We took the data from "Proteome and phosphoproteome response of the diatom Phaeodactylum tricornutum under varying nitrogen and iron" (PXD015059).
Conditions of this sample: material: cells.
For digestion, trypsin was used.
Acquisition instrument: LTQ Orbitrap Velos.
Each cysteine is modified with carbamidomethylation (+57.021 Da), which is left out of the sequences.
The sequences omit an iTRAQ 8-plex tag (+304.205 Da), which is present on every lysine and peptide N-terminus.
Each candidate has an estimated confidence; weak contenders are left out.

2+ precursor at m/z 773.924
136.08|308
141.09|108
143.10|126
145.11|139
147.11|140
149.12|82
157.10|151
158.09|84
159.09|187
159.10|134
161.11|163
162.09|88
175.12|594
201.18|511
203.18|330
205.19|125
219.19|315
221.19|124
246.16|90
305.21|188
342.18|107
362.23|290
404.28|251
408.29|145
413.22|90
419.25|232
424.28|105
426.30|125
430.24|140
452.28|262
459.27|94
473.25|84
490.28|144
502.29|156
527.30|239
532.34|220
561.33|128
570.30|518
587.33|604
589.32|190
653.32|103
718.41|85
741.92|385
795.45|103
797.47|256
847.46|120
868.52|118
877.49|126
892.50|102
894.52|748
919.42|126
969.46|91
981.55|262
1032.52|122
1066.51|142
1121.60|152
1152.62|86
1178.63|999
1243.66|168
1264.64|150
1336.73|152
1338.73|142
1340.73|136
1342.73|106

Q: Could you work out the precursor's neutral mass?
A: It comes to 1545.833 Da, via (m/z − 1.00728) × 2.

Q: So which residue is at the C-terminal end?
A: R, arginine.

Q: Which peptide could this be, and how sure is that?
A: GGM[Oxidation]SPPLPPFAR
Est. probability: 99%

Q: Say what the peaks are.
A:
y1-NH3	158.09
y1	175.12
y2	246.16
internal PPF	342.18
b1	362.23
internal PPFA	413.22
b2	419.25
y4-NH3	473.25
y4	490.28
b3-CH4SO	502.29
y5-NH3	570.30
y5	587.33
b4-CH4SO	589.32
b4	653.32
parent-CH4SO^2	741.92
y7	797.47
y8-NH3	877.49
y8	894.52
y9	981.55
y11-CH4SO	1121.60

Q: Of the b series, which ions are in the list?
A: b1, b2 and b4.

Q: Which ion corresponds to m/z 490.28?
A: m/z: 490.28 | Ion: y4 | Description: the last 4 residues (PFAR), charge 1+

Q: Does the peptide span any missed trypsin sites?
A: No missed cleavages.

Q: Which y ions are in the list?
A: y1, y2, y4, y5, y7, y8 and y9.